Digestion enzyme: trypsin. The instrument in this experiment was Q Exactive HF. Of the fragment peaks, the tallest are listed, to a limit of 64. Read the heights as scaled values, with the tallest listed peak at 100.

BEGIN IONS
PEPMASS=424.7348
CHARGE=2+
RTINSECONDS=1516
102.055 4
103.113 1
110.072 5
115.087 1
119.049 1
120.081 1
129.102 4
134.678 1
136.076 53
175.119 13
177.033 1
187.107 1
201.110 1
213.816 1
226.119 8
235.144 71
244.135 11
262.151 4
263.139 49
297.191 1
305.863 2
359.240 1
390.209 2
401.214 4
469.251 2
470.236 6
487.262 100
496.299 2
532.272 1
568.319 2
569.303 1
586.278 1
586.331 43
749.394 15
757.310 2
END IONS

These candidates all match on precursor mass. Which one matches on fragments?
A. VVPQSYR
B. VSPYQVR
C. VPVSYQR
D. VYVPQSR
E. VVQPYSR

D, that is, VYVPQSR. Compare the matched b and y ions: 2 for A, 3 for B, 2 for C, 8 for D and 3 for E.

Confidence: near certain
Peaks accounted for: 136.076: imm. Y, 175.119: y1+, 226.119: internal-PQ, 235.144: a2+, 244.135: y4++, 262.151: y2+, 263.139: b2+, 390.209: y3+, 469.251: y4-H2O+, 470.236: y4-NH3+, 487.262: y4+, 568.319: y5-H2O+, 569.303: b5-H2O+, 586.331: y5+, 749.394: y6+